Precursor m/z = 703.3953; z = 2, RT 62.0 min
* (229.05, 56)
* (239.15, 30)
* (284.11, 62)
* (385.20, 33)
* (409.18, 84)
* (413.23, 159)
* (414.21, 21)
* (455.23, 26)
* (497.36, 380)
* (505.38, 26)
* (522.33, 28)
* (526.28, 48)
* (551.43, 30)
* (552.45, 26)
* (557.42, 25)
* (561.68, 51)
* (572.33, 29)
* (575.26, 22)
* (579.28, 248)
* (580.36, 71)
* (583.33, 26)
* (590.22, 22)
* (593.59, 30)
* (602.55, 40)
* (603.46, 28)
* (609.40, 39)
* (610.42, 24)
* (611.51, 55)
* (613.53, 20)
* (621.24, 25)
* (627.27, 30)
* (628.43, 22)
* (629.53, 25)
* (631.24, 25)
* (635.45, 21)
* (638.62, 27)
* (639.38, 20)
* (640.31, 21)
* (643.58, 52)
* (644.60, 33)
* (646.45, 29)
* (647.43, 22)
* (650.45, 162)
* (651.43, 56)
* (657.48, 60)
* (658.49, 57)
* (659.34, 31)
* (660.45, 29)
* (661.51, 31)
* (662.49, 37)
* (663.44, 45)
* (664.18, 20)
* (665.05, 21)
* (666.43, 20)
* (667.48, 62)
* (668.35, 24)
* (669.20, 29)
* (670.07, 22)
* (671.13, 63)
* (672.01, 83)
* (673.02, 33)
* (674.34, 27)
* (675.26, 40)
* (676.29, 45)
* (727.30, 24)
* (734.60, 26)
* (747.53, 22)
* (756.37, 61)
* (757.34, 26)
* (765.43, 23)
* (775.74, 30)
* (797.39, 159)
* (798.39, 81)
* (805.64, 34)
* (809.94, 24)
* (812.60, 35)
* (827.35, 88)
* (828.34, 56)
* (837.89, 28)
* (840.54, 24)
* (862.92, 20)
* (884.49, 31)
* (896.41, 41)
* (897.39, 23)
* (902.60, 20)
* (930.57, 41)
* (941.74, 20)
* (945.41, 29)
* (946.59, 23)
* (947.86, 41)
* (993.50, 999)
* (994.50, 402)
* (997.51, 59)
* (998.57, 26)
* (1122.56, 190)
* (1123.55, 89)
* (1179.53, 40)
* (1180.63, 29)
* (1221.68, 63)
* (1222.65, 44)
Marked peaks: y3 = 409.18, y4 = 522.33, y5 = 579.28, y6 = 650.45, y7 = 797.39, y8 = 896.41, y9 = 993.50, y9 2+ = 497.36, y10 = 1122.56, y11 = 1221.68, b3 = 284.11, b4 = 413.23, b6 = 609.40, b7 = 756.37, b8 = 827.35, b9 = 884.49, b10 = 997.51, y2-NH3 = 229.05, a4 = 385.20, b4 13C = 414.21, y5 13C = 580.36, y6 13C = 651.43, b7 13C = 757.34, y7 13C = 798.39, b8 13C = 828.34, y8 13C = 897.39, y9 13C = 994.50, b10 13C = 998.57, y10 13C = 1123.55, y11 13C = 1222.65
Ranking:
  ALVEPVFAGLYAR 0.99
Modified residues: none
Formula: C67H104N16O17
Calculated monoisotopic mass: 1404.7765 Da
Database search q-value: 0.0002
From protein: MIF4G domain-containing protein (TCDM_02215, V5BWN0)

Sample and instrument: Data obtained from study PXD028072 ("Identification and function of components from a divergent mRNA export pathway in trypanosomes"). Derived from Trypanosoma cruzi Dm28c. Recorded for this sample: strain: Dm28c; genotype: wild type. Protein digestion was performed with trypsin. The mass spectrometer used for acquisition was LTQ Orbitrap XL ETD. Fragments were measured at unit resolution, so match them within 0.5 m/z.